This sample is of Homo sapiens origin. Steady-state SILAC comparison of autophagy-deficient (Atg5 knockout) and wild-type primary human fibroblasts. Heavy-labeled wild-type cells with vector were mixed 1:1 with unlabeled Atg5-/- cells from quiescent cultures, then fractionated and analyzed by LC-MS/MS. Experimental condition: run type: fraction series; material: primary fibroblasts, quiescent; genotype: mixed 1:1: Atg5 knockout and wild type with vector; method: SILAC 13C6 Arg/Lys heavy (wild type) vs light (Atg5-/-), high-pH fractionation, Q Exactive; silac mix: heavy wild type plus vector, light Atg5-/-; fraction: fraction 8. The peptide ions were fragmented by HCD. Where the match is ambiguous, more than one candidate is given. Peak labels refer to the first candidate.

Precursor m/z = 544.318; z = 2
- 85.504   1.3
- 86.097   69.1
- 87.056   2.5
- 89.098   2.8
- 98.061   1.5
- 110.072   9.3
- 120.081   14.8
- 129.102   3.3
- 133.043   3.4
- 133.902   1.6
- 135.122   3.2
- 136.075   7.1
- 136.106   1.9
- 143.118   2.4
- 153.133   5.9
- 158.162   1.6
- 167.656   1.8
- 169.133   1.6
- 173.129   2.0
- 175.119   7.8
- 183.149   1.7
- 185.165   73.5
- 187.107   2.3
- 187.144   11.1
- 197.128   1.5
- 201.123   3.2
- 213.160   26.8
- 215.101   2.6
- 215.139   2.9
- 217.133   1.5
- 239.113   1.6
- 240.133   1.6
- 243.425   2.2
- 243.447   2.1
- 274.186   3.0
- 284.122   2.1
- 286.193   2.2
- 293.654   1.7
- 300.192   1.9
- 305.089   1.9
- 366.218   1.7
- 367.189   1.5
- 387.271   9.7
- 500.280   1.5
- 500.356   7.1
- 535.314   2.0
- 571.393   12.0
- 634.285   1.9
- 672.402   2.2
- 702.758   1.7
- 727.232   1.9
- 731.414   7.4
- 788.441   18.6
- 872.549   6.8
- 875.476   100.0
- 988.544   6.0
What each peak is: 175.12: y1 +R | 274.19: y2 +V | 387.27: y3 +I | 500.36: y4 +I | 571.39: y5 +A | 366.22: y6++ +C(+57.02) | 788.44: y7 +G | 875.48: y8 +S | 213.16: b2 +VL | 300.19: b3 +S | 185.17: a2 | 535.31: precursor-H2O++ | 173.13: LS-CO internal | 201.12: LS internal | 305.09: SGC(+57.02) internal | 86.10: L/I immonium | 133.04: C(cam) immonium
ID: VLSGC(+57.02)AIIVR - 99%
Calculated monoisotopic mass: 1086.6220 Da
Explained intensity: 72%
Backbone bonds with an ion: 8 of 9
Protein: Staphylococcal nuclease domain-containing protein 1 (SND1, Q7KZF4)
Location: 27-36
Species: Homo sapiens
Observed mass: 1086.621 Da